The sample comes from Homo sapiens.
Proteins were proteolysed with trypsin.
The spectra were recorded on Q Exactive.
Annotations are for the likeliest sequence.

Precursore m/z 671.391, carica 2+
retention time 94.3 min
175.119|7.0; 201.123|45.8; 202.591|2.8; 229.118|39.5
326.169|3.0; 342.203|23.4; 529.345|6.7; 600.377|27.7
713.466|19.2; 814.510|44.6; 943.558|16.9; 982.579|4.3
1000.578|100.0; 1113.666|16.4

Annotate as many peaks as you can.
175.119: y1, 529.345: y4, 600.377: y5, 713.466: y6, 814.510: y7, 943.558: y8, 1000.578: y9, 1113.666: y10, 229.118: b2, 342.203: b3, 982.579: y9-H2O, 201.123: a2

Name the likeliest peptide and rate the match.
DLLGETLAQLIR [0.99]

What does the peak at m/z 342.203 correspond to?
Ion b3 is the peak at m/z 342.203: the first 3 residues (DLL), charge 1+.

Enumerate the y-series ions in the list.
y1, y4, y5, y6, y7, y8, y9 and y10.

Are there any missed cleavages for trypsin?
Count: 0.

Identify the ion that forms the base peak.
The signal at m/z 1000.578 is annotated y9: the last 9 residues (GETLAQLIR), charge 1+.